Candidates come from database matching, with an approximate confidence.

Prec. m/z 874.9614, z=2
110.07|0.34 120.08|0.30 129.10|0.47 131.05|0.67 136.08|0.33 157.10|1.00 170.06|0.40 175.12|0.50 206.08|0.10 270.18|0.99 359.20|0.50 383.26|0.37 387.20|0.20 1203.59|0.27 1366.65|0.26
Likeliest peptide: (carb)-LLIYSASNLESGVPSR - toss-up, 40%
Peak annotations: 129.10 a1 | 136.08 Imm-Y | 157.10 b1 | 175.12 y1 | 270.18 b2 | 359.20 y3 | 383.26 b3 | 1203.59 y12 | 1366.65 y13

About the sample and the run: Sample organism: Rattus norvegicus. The study defines the protein composition of scent marks deposited by female rats and compares it with voided urine and clitoral gland extracts to identify the tissue origin of scent proteins. Samples come from Brown Norway and Wistar Han laboratory females and from wild-caught females, and were analysed by label-free quantitative proteomics. Experimental condition: method: nanoLC-MS/MS, data-dependent acquisition, label-free. Proteins were digested with trypsin.